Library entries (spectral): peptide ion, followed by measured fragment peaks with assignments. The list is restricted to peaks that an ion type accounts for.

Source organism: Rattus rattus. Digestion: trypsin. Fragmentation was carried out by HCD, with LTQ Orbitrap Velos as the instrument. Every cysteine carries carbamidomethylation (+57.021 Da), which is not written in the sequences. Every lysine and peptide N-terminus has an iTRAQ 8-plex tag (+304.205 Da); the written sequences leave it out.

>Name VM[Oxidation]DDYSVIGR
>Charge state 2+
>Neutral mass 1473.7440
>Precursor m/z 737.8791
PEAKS
mz = 112.087 int = 8.9 annotation = imm(R-NH3)
mz = 136.076 int = 27.1 annotation = imm(Y)
mz = 158.092 int = 22.4 annotation = y1-NH3+
mz = 175.119 int = 51.6 annotation = y1+
mz = 215.114 int = 21.3 annotation = y2-NH3+
mz = 232.141 int = 23.9 annotation = y2+
mz = 233.092 int = 5.9 annotation = int YS-H2O
mz = 251.103 int = 11.7 annotation = int YS
mz = 305.210 int = 12.4 annotation = intact tag
mz = 328.198 int = 19.8 annotation = y3-NH3+
mz = 345.225 int = 21.0 annotation = y3+
mz = 348.119 int = 12.1 annotation = int DYS-H2O
mz = 366.130 int = 6.5 annotation = int DYS
mz = 376.283 int = 34.2 annotation = a1+
mz = 404.278 int = 42.6 annotation = b1+
mz = 444.293 int = 21.7 annotation = y4+
mz = 487.314 int = 6.9 annotation = b2-CH4SO+
mz = 531.325 int = 20.7 annotation = y5+
mz = 602.343 int = 9.2 annotation = b3-CH4SO+
mz = 676.379 int = 7.4 annotation = y6-H2O+
mz = 694.388 int = 100.0 annotation = y6+
mz = 717.370 int = 18.3 annotation = b4-CH4SO+
mz = 781.367 int = 6.7 annotation = b4+
mz = 809.415 int = 44.8 annotation = y7+
mz = 880.438 int = 5.6 annotation = b5-CH4SO+
mz = 924.442 int = 14.5 annotation = y8+
mz = 967.465 int = 5.7 annotation = b6-CH4SO+
mz = 1007.480 int = 24.0 annotation = y9-CH4SO+
$$$$
Chance of being right: 0.99

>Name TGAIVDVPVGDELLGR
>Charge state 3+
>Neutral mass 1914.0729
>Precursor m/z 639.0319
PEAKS
mz = 169.133 int = 35.9 annotation = int VP-CO
mz = 175.119 int = 9.3 annotation = y1+
mz = 187.107 int = 4.9 annotation = int VD-CO
mz = 197.128 int = 12.8 annotation = int VP
mz = 215.102 int = 10.0 annotation = int VD
mz = 232.141 int = 6.4 annotation = y2+
mz = 243.134 int = 2.9 annotation = int EL
mz = 254.149 int = 3.7 annotation = int PVG
mz = 302.098 int = 6.3 annotation = int GDE
mz = 305.209 int = 3.9 annotation = intact tag
mz = 328.185 int = 4.5 annotation = int IVD
mz = 345.224 int = 3.9 annotation = y3+
mz = 369.176 int = 15.6 annotation = int PVGD
mz = 406.256 int = 7.1 annotation = b1+
mz = 415.181 int = 5.2 annotation = int GDEL
mz = 458.308 int = 9.9 annotation = y4+
mz = 463.278 int = 12.7 annotation = b2+
mz = 478.263 int = 11.2 annotation = y9++
mz = 498.219 int = 19.9 annotation = int PVGDE
mz = 506.321 int = 11.7 annotation = a3+
mz = 534.315 int = 76.2 annotation = b3+
mz = 569.337 int = 3.2 annotation = y5-H2O+
mz = 587.350 int = 29.6 annotation = y5+
mz = 611.303 int = 7.1 annotation = int PVGDEL
mz = 619.404 int = 7.1 annotation = a4+
mz = 647.399 int = 57.7 annotation = b4+
mz = 702.379 int = 6.1 annotation = y6+
mz = 746.467 int = 13.9 annotation = b5+
mz = 759.399 int = 56.0 annotation = y7+
mz = 843.482 int = 3.7 annotation = b6-H2O+
mz = 858.467 int = 23.7 annotation = y8+
mz = 861.494 int = 89.2 annotation = b6+
mz = 955.519 int = 100.0 annotation = y9+
mz = 960.563 int = 50.6 annotation = b7+
mz = 1054.596 int = 3.1 annotation = y10+
mz = 1156.686 int = 2.8 annotation = b9+
mz = 1169.610 int = 3.4 annotation = y11+
$$$$
Chance of being right: 0.99

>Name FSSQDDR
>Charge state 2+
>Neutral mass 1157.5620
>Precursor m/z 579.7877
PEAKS
mz = 101.071 int = 3.9 annotation = imm(Q)
mz = 112.087 int = 7.8 annotation = imm(R-NH3)
mz = 157.108 int = 2.8 annotation = y1-H2O+
mz = 158.093 int = 19.7 annotation = y1-NH3+
mz = 175.119 int = 100.0 annotation = y1+
mz = 216.098 int = 4.9 annotation = int SQ
mz = 273.120 int = 16.3 annotation = y2-NH3+
mz = 290.146 int = 76.8 annotation = y2+
mz = 305.209 int = 4.0 annotation = intact tag
mz = 331.125 int = 3.1 annotation = int SQD
mz = 388.146 int = 4.1 annotation = y3-NH3+
mz = 405.173 int = 4.6 annotation = y3+
mz = 424.284 int = 6.1 annotation = a1+
mz = 452.278 int = 11.7 annotation = b1+
mz = 516.206 int = 3.9 annotation = y4-NH3+
mz = 521.298 int = 3.4 annotation = b2-H2O+
mz = 620.264 int = 5.4 annotation = y5+
mz = 707.297 int = 9.7 annotation = y6+
$$$$
Chance of being right: 0.99